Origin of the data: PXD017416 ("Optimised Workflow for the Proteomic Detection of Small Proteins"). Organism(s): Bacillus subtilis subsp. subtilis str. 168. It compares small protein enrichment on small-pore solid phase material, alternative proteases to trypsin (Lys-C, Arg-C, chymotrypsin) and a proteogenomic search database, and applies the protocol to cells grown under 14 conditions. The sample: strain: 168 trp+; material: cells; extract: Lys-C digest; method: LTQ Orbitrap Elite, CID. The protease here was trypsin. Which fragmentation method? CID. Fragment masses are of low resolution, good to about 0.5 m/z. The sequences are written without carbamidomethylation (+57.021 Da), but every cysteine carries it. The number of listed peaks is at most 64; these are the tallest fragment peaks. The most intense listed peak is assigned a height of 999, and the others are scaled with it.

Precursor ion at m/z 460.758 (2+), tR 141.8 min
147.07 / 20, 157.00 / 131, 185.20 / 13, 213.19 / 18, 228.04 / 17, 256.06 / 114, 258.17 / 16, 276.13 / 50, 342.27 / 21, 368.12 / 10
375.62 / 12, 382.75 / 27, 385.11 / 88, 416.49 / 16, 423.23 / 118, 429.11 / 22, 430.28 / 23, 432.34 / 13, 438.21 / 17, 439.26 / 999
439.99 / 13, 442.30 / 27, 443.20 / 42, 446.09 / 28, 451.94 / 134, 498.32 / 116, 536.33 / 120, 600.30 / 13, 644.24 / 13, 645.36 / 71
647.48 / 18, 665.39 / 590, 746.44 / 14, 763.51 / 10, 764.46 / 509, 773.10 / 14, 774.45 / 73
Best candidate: [+43.0058]-LVELFEK
ID confidence: strong
Also possible: none in contention
Modified residues: carbamylation on the N-terminus | Calculated mass: 919.5015 Da | Bonds covered: 6 of 6 | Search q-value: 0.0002 | Protein: Malonate-semialdehyde dehydrogenase (iolA, P42412) | Protein positions: 188-194 | Protein's organism: Bacillus subtilis | Precursor neutral mass: 919.501 Da | Residues the ladder does not order: none
Peaks accounted for:
147.07 / 20 y1, 157.00 / 131 b1, 185.20 / 13 ?, 213.19 / 18 ?, 228.04 / 17 ?, 256.06 / 114 b2, 258.17 / 16 ?, 276.13 / 50 y2, 342.27 / 21 ?, 368.12 / 10 ?
375.62 / 12 ?, 382.75 / 27 y6^2+, 385.11 / 88 b3, 416.49 / 16 ?, 423.23 / 118 y3, 429.11 / 22 ?, 430.28 / 23 ?, 432.34 / 13 ?, 438.21 / 17 ?, 439.26 / 999 ?
439.99 / 13 ?, 442.30 / 27 ?, 443.20 / 42 ?, 446.09 / 28 ?, 451.94 / 134 precursor-18^2+, 498.32 / 116 b4, 536.33 / 120 y4, 600.30 / 13 ?, 644.24 / 13 ?, 645.36 / 71 b5
647.48 / 18 ?, 665.39 / 590 y5, 746.44 / 14 ?, 763.51 / 10 ?, 764.46 / 509 y6, 773.10 / 14 ?, 774.45 / 73 b6